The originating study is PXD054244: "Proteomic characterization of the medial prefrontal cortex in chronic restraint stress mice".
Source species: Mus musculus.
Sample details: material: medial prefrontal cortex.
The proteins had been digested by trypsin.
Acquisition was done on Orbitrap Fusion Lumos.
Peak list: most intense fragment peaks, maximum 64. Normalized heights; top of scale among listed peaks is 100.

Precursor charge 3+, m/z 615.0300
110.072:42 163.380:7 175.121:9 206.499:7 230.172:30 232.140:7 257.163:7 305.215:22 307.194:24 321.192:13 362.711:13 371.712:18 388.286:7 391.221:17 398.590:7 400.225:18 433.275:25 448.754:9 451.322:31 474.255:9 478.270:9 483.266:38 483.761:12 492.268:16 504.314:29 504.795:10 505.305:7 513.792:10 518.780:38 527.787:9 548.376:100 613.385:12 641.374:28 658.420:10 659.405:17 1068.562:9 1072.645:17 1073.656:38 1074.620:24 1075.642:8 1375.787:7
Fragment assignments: y1 +K(tmtpro) = 451.322; y2 +P = 548.376; b1 +(tmtpro)-Q = 433.275; b2 +A = 504.314; b3 +H = 641.374; b3++ = 321.192; b4++ +T = 371.712; b5++ +G = 400.225; b6++ +P = 448.754; b7++ +S = 492.268; b8++ +A = 527.787; y3-H2O = 658.420; y3-NH3 = 659.405; b4-H2O++ = 362.711; b5-H2O++ = 391.221; b7-H2O++ = 483.266; b8-H2O++ = 518.780; immonium H = 110.072; cleaved tag = 305.215
Candidate peptides:
1. (tmtpro)-QAHTGPSALQPK(tmtpro) (prob. 0.99)
Modified residues: a TMTpro tag on the N-terminus and a TMTpro tag on K12; Formula: C69[13C]14H137N19[15N]4O23; Monoisotopic mass: 1842.0609 Da; Precursor mass error: +4.0 ppm; Bond coverage: 10 of 11; Protein match: Protein bassoon (Bsn, O88737); Position in protein: 3736-3747; Protein's organism: Mus musculus; Neutral mass: 1842.068 Da